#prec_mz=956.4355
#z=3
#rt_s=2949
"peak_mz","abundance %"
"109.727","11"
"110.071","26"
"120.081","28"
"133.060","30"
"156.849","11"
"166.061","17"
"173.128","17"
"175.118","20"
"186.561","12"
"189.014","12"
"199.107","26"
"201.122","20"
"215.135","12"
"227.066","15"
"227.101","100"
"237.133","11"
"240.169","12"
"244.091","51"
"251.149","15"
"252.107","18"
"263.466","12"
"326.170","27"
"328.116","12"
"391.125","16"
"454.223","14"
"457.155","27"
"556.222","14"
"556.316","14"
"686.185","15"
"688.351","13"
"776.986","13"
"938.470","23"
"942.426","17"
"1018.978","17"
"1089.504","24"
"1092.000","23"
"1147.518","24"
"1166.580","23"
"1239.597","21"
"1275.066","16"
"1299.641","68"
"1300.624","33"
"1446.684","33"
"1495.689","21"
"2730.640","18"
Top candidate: DQM[Oxidation]EYM[Oxidation]LQNHVFPLFSSELGYMR
Confidence: 90%
Not ruled out: n/a
Molecular formula: C127H187N31O39S3
Calculated monoisotopic mass: 2866.2765 Da
Precursor mass error: +2.9 ppm
Cleavages seen: 7 of 22
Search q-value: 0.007
Neutral mass: 2866.285 Da
Marked peaks: 175.118 = y1, 942.426 = y8, 1089.504 = y9, 1299.641 = y11, 1446.684 = y12, 244.091 = b2, 391.125 = b3, 227.066 = b2-NH3, 110.071 = Imm-H, 120.081 = Imm-F

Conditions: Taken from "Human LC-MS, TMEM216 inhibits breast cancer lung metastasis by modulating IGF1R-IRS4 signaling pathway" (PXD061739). The sample is from Homo sapiens. Sample details: strain: 293FT; material: cells; genotype: Flag-TMEM216 expression; treatment: Flag pull-down, bait TMEM216; extract: anti-Flag affinity eluate, SDS-PAGE gel band. Digested with trypsin. Instrument: Q Exactive; fragmentation: HCD.